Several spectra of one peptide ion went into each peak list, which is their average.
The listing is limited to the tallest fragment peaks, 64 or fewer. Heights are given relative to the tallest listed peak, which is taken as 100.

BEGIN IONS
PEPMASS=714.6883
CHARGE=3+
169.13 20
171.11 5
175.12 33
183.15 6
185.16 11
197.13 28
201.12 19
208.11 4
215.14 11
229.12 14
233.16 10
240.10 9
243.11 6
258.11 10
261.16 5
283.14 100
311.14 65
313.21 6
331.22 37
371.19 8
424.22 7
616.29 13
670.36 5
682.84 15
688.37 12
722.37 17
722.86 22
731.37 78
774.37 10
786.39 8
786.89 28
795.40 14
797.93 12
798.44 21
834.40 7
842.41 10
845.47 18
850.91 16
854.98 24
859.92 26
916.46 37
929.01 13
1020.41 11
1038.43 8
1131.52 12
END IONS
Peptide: YFIEQPPLTSYDELDRR
Estimated confidence: 0.99
Modifications: none | Chemical formula: C97H144N24O31 | Explained intensity: 74% | Protein's organism: Escherichia coli | Residues whose order the peaks leave open: Y1-F2, P7-D12, E13-D15
Labelled peaks:
ion	m/z
y(1)	175.12
y(2)	331.22
y(5)	688.37
y(11)^2+	682.84
y(12)^2+	731.37
y(13)^2+	795.40
y(14)^2+	859.92
y(15)^2+	916.46
b(2)	311.14
b(3)	424.22
y(2)-18	313.21
y(5)-18	670.36
y(12)-18^2+	722.37
y(12)-17^2+	722.86
y(13)-17^2+	786.89
y(14)-18^2+	850.91
a(2)	283.14
int. LT-18	197.13
int. LD-28	201.12
int. LT	215.14
int. LD	229.12
int. FI-28	233.16
int. EQ-18	240.10
int. EQ	258.11
int. FI	261.16
int. IEQ	371.19

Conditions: The sample was prepared from Escherichia coli. Method used for fragmentation: HCD.